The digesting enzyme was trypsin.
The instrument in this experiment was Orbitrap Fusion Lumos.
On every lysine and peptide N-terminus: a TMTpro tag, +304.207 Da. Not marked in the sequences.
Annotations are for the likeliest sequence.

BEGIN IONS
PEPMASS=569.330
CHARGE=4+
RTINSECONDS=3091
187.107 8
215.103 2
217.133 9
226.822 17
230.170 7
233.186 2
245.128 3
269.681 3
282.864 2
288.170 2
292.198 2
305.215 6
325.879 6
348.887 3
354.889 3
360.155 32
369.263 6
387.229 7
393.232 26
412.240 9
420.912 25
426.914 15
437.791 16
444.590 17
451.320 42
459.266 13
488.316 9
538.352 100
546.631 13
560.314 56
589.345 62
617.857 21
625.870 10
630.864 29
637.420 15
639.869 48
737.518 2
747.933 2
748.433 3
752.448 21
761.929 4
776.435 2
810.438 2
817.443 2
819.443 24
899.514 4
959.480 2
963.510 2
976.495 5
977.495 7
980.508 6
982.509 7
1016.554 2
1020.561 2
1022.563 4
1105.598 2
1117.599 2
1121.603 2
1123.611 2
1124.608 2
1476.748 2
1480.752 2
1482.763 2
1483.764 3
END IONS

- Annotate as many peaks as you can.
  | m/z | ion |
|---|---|
| 451.320 | y1 +K |
| 538.352 | y2 +S |
| 269.681 | y2++ |
| 637.420 | y3 +V |
| 752.448 | y4 +D |
| 899.514 | y5 +F |
| 737.518 | b1 +K |
| 369.263 | b1++ |
| 437.791 | b2++ +H |
| 292.198 | b2+++ |
| 488.316 | b3++ +T |
| 325.879 | b3+++ |
| 354.889 | b4+++ +S |
| 589.345 | b5++ +D |
| 393.232 | b5+++ |
| 639.869 | b6++ +T |
| 426.914 | b6+++ |
| 459.266 | b7+++ +P |
| 761.929 | b8++ +F |
| 819.443 | b9++ +D |
| 546.631 | b9+++ |
| 630.864 | b6-H2O++ |
| 810.438 | b9-H2O++ |
| 187.107 | int(VS) |
| 215.103 | int(DV) |
| 217.133 | int(PF-CO) |
| 245.128 | int(PF) |
| 360.155 | int(PFD) |
| 305.215 | intact tag |

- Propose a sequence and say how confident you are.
  * KHTSDTPFDVSK	99%